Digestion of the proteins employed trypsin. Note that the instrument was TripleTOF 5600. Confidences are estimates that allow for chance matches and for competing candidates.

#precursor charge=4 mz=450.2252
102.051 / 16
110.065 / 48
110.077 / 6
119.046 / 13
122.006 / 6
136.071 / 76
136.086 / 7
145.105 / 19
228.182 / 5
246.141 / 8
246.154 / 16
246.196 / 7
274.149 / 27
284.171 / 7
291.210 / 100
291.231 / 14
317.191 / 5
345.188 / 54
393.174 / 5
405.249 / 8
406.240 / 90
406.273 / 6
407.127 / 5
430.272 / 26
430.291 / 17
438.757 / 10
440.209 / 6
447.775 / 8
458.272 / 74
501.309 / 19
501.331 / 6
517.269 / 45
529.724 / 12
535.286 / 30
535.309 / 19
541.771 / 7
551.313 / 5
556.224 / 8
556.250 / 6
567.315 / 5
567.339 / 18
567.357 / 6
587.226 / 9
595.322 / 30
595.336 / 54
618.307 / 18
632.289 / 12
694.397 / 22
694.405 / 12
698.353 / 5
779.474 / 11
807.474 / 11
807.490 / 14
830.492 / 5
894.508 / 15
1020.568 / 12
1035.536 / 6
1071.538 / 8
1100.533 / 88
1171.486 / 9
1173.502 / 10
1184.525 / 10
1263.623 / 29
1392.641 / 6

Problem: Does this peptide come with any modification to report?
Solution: Yes, record an iTRAQ 4-plex tag on the N-terminus, methylthio (MMTS) blocking on C8 and an iTRAQ 4-plex tag on K13.

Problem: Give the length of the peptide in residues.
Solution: 13 amino acid residues.

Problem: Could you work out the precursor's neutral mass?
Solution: With 1.00728 as the proton mass, (m/z − 1.00728) × 4 = 1796.872 Da.

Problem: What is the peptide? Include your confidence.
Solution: (itraq4)-EAIHVISC(mmts)GYEDK(itraq4)
Match probability: 0.99

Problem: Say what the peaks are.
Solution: 291.21 (y1 +K(itraq4)), 406.24 (y2 +D), 535.29 (y3 +E), 698.35 (y4 +Y), 274.15 (b1 +(itraq4)-E), 345.19 (b2 +A), 458.27 (b3 +I), 595.34 (b4 +H), 694.40 (b5 +V), 807.49 (b6 +I), 894.51 (b7 +S), 1100.53 (b9 +C(mmts)G), 1263.62 (b10 +Y), 1392.64 (b11 +E), 517.27 (y3-H2O), 438.76 (b7-H2O^2+), 541.77 (b9-H2O^2+), 246.15 (a1), 317.19 (a2), 430.27 (a3), 567.34 (a4)